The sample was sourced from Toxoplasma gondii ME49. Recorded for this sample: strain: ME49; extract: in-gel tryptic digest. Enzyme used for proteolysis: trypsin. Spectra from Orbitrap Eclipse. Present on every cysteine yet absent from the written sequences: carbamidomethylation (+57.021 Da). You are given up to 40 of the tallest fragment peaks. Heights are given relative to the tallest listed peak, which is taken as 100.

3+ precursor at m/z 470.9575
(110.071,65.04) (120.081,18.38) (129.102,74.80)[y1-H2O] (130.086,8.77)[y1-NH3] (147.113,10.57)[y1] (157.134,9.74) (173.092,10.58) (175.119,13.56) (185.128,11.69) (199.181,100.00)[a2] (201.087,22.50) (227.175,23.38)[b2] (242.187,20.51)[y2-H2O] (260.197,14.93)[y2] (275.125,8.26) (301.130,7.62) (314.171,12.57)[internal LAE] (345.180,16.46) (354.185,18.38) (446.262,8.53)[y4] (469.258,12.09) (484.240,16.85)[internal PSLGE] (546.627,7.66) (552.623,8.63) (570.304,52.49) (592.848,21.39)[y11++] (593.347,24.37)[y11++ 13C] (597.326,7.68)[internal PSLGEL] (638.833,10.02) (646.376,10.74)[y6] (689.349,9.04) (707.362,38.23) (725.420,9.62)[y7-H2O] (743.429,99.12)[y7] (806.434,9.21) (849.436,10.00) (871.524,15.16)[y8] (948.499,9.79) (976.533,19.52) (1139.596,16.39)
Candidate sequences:
#1 LLAELKPSLGELK, 99%
PTMs: none; Formula: C65H115N15O19; Calculated monoisotopic mass: 1409.8494 Da; Precursor error: +0.9 ppm; Backbone bonds with an ion: 7 of 12; From protein: AMP-binding enzyme domain-containing protein (TGME49_310150, A0A125YU48); Organism: Toxoplasma gondii; Stretches of unproven order: A3-L5, S8-L9, G10-E11